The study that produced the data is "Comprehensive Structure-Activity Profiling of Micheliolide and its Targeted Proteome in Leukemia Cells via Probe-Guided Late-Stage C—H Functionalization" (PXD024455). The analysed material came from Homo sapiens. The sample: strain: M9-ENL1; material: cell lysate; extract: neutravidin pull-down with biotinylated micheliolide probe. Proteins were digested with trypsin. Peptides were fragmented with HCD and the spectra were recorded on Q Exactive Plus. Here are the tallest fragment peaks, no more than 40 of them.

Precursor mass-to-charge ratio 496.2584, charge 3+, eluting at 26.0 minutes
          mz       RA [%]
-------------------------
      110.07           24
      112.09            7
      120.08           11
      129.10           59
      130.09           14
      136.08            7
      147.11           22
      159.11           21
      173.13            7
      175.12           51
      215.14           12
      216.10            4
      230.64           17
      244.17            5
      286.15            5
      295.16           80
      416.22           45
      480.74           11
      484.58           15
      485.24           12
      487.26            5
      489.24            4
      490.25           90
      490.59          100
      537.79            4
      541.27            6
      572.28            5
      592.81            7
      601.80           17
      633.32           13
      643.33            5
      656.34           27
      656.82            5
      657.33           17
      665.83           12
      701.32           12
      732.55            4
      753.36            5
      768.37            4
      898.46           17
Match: QRELEIEERER - almost certain, 99%
Formula: C60H103N21O23
Calculated mass: 1485.7536 Da
Precursor mass error: -0.1 ppm
Matched intensity: 62%
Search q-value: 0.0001
Source protein: Eukaryotic translation initiation factor 3 subunit A (EIF3A, Q14152)
Location: 860-870
Taxon: Homo sapiens
Measured neutral mass: 1485.753 Da
Residues whose order the peaks leave open: Q1-R2, E3-L4, I6-E7, R9-E10
Peak labels: 112.09 imm R-17, 175.12 y1, 230.64 y3^2+, 286.15 y2-18, 295.16 y4^2+, 416.22 y6^2+, 480.74 y7^2+, 490.25 precursor-18^3+, 490.59 precursor-17^3+, 572.28 y4-17, 601.80 y9^2+, 656.34 b5, 656.82 b10^2+, 701.32 y5-17, 898.46 b7